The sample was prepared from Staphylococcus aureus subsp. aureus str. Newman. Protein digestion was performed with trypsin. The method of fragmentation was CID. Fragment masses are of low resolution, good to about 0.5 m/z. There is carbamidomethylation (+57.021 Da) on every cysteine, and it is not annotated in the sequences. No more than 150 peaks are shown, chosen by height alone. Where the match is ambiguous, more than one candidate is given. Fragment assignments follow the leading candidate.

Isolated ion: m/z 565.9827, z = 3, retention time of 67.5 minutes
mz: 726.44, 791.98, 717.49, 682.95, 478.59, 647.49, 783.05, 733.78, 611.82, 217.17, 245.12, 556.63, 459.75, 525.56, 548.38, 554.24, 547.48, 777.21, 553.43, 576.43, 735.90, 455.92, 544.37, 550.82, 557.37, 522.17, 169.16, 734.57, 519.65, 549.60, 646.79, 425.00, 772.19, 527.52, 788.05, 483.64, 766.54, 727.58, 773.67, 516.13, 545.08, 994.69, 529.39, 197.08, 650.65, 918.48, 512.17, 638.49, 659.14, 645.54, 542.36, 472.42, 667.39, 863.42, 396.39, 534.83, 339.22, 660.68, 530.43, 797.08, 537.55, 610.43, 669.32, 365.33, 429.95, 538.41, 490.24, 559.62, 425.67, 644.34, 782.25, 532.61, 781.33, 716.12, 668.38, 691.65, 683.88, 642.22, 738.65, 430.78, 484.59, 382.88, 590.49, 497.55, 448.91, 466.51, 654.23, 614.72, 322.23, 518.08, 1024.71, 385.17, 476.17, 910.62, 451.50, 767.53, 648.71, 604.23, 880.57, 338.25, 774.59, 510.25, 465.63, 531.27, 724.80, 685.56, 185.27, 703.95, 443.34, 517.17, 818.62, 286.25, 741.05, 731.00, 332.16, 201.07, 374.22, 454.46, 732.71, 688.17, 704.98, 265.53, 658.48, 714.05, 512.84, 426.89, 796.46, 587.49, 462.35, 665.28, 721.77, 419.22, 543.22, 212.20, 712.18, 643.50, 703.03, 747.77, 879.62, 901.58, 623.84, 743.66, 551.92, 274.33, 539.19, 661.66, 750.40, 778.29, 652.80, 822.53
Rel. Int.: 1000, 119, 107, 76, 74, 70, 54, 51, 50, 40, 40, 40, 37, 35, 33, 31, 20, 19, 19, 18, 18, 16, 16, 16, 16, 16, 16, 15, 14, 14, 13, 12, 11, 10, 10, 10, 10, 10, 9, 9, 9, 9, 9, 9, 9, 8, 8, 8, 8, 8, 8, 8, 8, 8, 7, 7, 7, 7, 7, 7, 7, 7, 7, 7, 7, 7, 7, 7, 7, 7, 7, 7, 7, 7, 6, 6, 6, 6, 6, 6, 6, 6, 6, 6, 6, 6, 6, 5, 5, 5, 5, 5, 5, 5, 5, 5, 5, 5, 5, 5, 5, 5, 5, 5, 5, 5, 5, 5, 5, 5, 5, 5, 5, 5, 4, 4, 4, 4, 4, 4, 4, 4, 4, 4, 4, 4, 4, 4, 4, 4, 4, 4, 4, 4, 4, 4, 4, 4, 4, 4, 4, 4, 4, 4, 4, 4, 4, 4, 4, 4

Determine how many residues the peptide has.
16 amino acid residues.

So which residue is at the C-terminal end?
The residue is arginine (R).

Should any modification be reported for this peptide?
Yes. Modification list: a heavy SILAC label on K15 and a heavy SILAC label on R16.

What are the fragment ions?
y11++ at 611.82; y12++ +A at 647.49; y13++ +A at 682.95; y14++ +S at 726.44; y15++ +M at 791.98; b2 +IM at 245.12; y14-H2O++ at 717.49; y15-H2O++ at 783.05; a2 at 217.17

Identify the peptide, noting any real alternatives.
1. IMSAAAIQGSQFIGK(+8.01)R(+10.01) [99%]

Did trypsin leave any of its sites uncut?
Missed cleavages: none.

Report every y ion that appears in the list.
y11, y12, y13, y14 and y15.